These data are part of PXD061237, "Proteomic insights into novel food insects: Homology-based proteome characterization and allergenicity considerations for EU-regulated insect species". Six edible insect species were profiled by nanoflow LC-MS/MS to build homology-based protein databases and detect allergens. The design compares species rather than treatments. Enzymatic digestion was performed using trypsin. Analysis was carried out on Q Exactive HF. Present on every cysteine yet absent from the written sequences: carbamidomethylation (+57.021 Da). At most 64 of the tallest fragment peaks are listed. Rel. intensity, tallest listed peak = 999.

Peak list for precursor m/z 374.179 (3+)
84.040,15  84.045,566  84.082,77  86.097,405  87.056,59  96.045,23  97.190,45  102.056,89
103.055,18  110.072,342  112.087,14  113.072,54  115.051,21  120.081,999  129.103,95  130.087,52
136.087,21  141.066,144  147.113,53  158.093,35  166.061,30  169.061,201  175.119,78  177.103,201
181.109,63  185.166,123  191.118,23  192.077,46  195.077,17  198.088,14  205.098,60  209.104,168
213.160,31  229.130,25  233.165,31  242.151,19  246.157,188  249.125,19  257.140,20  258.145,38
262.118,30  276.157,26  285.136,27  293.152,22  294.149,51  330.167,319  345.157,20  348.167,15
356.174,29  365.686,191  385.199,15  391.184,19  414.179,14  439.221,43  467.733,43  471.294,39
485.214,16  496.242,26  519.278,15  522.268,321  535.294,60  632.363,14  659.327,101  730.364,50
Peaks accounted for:
175.119 → y1
246.157 → y2
522.268 → y4
659.327 → y5
330.167 → y5^2
730.364 → y6
365.686 → y6^2
439.221 → y7^2
293.152 → y7^3
467.733 → y8^2
496.242 → y9^2
158.093 → y1-NH3
229.130 → y2-NH3
169.061 → b2-H2O
102.056 → a1
87.056 → int GG-CO
115.051 → int GG
177.103 → int GF-CO
181.109 → int AH-CO
205.098 → int GF
209.104 → int AH
257.140 → int HF-CO
262.118 → int GGF
285.136 → int HF
356.174 → int FAH
414.179 → int HFE
485.214 → int AHFE
84.045 → immonium E-H2O
110.072 → immonium H
112.087 → immonium R-NH3
120.081 → immonium F
Candidate sequences:
* EGGFAHFEAR | secure
Monoisotopic mass: 1119.5098 Da; Cleavages seen: 8 of 9; Source protein: Ig-like domain-containing protein (GEV33_013353, A0A8J6L823); Location: 6668-6677; Observed mass: 1119.515 Da; Residues whose order the peaks leave open: F7-E8